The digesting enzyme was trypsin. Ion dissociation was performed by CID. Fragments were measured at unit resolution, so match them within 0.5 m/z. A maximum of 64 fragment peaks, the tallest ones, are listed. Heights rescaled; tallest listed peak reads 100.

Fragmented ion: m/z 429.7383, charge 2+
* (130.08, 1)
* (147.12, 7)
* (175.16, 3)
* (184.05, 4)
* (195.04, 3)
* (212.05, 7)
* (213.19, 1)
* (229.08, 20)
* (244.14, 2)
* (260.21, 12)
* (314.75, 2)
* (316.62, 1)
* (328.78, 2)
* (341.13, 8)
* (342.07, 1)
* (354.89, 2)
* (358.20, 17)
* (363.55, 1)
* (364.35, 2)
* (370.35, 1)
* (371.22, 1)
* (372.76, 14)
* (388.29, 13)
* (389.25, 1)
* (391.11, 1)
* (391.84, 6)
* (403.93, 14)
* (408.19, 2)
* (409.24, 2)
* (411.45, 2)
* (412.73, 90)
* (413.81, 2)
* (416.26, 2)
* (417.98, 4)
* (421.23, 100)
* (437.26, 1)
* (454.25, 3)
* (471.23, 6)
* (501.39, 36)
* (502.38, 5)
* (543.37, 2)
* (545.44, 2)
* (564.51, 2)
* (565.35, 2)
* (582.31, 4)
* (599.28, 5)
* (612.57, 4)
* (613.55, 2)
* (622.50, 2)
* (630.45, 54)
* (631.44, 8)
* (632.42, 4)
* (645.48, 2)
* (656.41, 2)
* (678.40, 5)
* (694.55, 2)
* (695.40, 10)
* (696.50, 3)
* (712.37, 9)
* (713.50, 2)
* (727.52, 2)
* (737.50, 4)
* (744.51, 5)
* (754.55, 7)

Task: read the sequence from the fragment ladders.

From precursor m/z 429.7383 and charge 2+, the neutral mass comes to 857.462 Da.

y ladder as read from the C-terminus, with water plus a proton (19.018) as the base:
y1 147.12: +128.10 = K/Q
y2 260.21: +113.09 = L/I
y3 388.29: +128.08 = K/Q
y4 501.39: +113.10 = L/I
y5 630.45: +129.06 = E
y6 744.51: +114.06 = N
What remains between the final y ion and the whole peptide (MH+)? 113.96 = N

Starting from a proton (1.007), the b series reads from the N-terminus:
b2 229.08: +228.07 = a gap (could be D + L/I, or E + V, or M + P, or N + N, in either order)
b3 358.20: +129.12 = E
b4 471.23: +113.03 = L/I
b5 599.28: +128.05 = K/Q
b6 712.37: +113.09 = L/I
The whole peptide (MH+ - H2O) lies 128.09 above the last b ion, matching K/Q

The match is the peptide NNELQIK. Its calculated mass is 857.461 Da. Telling L from I or K from Q takes more than these masses.

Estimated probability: 99%
Explained peaks: 630.45 [y5], 501.39 [y4], 229.08 [b2], 358.20 [b3], 372.76 [y6++], 388.29 [y3], 260.21 [y2], 695.40 [b6-NH3], 712.37 [b6], 341.13 [b3-NH3], 631.44 [y5 iso1], 147.12 [y1], 212.05 [b2-NH3], 471.23 [b4], 599.28 [b5], 744.51 [y6], 502.38 [y4 iso1], 582.31 [b5-NH3], 454.25 [b4-NH3], 696.50 [b6-NH3 iso1], 713.50 [b6 iso1], 389.25 [y3 iso1]